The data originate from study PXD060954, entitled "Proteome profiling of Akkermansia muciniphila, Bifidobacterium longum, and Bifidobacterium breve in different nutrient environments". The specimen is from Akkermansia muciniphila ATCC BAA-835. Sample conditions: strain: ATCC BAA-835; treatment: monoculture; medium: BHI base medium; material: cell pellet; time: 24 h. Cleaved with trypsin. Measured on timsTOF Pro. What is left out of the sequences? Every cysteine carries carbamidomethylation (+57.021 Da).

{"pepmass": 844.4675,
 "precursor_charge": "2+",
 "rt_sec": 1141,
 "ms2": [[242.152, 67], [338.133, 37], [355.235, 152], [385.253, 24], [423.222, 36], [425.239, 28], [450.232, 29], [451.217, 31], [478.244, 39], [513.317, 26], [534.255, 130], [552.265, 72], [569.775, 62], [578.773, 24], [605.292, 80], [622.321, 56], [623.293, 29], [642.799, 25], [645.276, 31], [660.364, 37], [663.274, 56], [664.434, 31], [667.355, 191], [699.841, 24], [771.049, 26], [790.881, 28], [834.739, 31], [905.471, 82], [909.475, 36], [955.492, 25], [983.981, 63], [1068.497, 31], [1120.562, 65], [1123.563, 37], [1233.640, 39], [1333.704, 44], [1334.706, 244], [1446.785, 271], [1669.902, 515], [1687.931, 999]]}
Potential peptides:
#1 QILPIVN[+0.9840]GHAMQPLR [0.98]
Calculated monoisotopic mass: 1686.9239 Da | Precursor error: -2.1 ppm | Share of listed intensity explained: 49% | Backbone bonds with an ion: 7 of 14 | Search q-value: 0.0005 | Measured neutral mass: 1686.920 Da | Order not shown by the fragments: Q1-I2, P4-I5, G8-M11, P13-R15
Assigned peaks:
b2: 242.152
b3: 355.235
y3: 385.253
int. PIVN[+0.9840]: 425.239
y4: 513.317
b6: 664.434
y12++: 667.355
y8: 909.475
y10: 1123.563
y12: 1333.704
y13: 1446.785
precursor: 1687.931